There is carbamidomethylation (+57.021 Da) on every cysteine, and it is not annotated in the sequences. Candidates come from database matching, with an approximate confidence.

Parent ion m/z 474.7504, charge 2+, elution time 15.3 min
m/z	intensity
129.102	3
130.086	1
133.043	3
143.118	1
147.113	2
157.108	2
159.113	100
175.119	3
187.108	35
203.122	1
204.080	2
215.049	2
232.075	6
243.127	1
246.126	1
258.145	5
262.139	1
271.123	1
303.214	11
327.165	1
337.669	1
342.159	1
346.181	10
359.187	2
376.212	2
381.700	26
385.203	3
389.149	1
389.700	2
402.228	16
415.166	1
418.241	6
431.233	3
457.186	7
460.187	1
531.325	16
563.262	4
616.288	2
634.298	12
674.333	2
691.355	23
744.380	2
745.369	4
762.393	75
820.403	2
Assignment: SVACIDRK (0.99)
Molecular formula: C38H69N13O13S | Error: +0.4 ppm | Explained intensity: 83% | Backbone bonds with an ion: 7 of 7 | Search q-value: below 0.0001 | Observed mass: 947.486 Da
Assignments:
ion	m/z
y1-H2O	129.10
y1-NH3	130.09
Imm-C(cam)	133.04
y1	147.11
a2	159.11
b2	187.11
AC-CO internal	204.08
AC internal	232.08
b3	258.15
y2	303.21
y5-NH3^2	337.67
y5^2	346.18
y6^2	381.70
CID internal	389.15
y3	418.24
y7^2	431.23
ACID internal	460.19
y4	531.33
y5-NH3	674.33
y5	691.36
y6-H2O	744.38
y6-NH3	745.37
y6	762.39

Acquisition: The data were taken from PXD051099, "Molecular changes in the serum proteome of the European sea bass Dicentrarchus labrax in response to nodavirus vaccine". Sampled organism(s): Dicentrarchus labrax. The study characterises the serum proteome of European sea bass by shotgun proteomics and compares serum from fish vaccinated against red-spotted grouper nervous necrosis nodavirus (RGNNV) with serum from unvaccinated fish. The sample: material: blood serum. The peptides result from digestion with trypsin. Measurements were performed with Orbitrap Exploris 480 as the instrument.